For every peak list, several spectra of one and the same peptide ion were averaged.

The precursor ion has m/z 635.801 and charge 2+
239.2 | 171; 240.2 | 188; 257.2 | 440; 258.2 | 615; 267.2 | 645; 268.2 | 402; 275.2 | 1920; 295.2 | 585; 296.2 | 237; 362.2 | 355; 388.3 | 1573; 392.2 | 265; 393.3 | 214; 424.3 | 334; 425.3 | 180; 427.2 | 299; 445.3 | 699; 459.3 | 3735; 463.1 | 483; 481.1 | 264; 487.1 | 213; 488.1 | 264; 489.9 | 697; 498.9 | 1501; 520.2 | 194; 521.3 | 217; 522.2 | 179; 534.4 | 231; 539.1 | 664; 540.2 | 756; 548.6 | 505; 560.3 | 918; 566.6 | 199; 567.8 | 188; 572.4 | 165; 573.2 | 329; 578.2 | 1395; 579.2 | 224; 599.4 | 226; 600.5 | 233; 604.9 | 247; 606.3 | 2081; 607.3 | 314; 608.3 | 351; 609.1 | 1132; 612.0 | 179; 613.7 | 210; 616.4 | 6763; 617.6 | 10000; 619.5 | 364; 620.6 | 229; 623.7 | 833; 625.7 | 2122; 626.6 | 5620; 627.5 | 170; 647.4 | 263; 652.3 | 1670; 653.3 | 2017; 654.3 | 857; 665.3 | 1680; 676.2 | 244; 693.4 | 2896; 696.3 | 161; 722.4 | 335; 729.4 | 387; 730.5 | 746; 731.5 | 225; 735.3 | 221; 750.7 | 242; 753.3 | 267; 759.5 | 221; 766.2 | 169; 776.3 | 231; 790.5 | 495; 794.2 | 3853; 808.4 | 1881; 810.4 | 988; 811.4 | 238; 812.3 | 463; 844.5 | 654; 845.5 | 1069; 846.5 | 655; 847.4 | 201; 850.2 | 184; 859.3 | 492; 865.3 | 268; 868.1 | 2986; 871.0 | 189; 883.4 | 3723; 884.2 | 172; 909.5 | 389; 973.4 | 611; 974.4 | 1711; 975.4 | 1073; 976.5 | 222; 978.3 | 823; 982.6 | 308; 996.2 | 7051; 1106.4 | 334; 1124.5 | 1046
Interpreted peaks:
m/z 388.3: y_3+ +IQK
m/z 459.3: y_4+ +A
m/z 606.3: y_5+ +F
m/z 693.4: y_6+ +S
m/z 808.4: y_7+ +D
m/z 909.5: y_8+ +T
m/z 498.9: y_9++ +S
m/z 362.2: b_3+ +E[-18.0106]YS
m/z 463.1: b_4+ +T
m/z 578.2: b_5+ +D
m/z 665.3: b_6+ +S
m/z 812.3: b_7+ +F
m/z 883.4: b_8+ +A
m/z 1124.5: b_10+ +IQ
m/z 258.2: y_2-NH3+
m/z 790.5: y_7-H2O+
m/z 560.3: b_5-H2O+
m/z 865.3: b_8-H2O+
m/z 1106.4: b_10-H2O+
m/z 275.2: y_2+ or b_2+
m/z 626.6: prec-H2O++
m/z 579.2: b_5+ 13C
m/z 607.3: y_5+ 13C
Candidate: E[-18.0106]YSTDSFAIQK
Estimated probability: 99%
Chemical formula: C57H83N13O20; Theoretical neutral mass: 1269.5877 Da; Protein's organism: Schizosaccharomyces pombe

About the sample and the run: Sample from Schizosaccharomyces pombe. Dissociation method: CID. Fragments were measured at unit resolution, so match them within 0.5 m/z.